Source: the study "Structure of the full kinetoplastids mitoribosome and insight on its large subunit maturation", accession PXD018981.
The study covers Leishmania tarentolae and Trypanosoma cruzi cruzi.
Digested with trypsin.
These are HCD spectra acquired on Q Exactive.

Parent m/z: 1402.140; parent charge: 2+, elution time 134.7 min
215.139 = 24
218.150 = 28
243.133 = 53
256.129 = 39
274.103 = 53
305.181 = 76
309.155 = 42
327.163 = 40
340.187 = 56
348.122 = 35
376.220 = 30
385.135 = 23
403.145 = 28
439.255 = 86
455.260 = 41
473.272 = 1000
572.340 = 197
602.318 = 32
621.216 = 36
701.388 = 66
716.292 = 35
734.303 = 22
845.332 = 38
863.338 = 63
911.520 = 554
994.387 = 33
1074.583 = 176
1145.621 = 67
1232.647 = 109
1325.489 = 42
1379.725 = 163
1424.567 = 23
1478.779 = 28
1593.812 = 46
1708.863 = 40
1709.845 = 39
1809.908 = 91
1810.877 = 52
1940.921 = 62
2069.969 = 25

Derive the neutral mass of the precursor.
2802.265 Da = 2 × (m/z − 1.00728).

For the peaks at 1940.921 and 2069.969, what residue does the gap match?
The difference is 129.048, which corresponds to glutamate (E), residue mass 129.043.

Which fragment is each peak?
215.139 = a2 | 218.150 = y2 | 243.133 = b2 | 256.129 = internal PAS | 274.103 = internal ESG | 305.181 = y3 | 340.187 = internal PLE | 348.122 = internal ESM | 376.220 = y4 | 403.145 = internal ESGE | 439.255 = internal PLEV | 455.260 = y5-H2O | 473.272 = y5 | 572.340 = y6 | 701.388 = y7 | 716.292 = b7-H2O | 734.303 = b7 | 845.332 = b8-H2O | 863.338 = b8 | 911.520 = y9 | 994.387 = b9 | 1074.583 = y10 | 1145.621 = y11 | 1232.647 = y12 | 1325.489 = b12 | 1379.725 = y13 | 1424.567 = b13 | 1478.779 = y14 | 1593.812 = y15 | 1708.863 = y16 | 1809.908 = y17 | 1940.921 = y18 | 2069.969 = y19

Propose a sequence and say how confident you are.
LESGESMEMTDDVFSAYPLEVPASAK
Estimated probability: 99%
Not ruled out: none

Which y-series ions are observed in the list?
y2, y3, y4, y5, y6, y7, y9, y10, y11, y12, y13, y14, y15, y16, y17, y18 and y19.

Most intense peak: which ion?
At m/z 473.272 the ion is y5, which denotes the last 5 residues (PASAK), charge 1+.

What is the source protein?
Uncharacterized protein (LtaPh_2719700, A0A640KKQ5, Leishmania tarentolae), residues 854 to 879.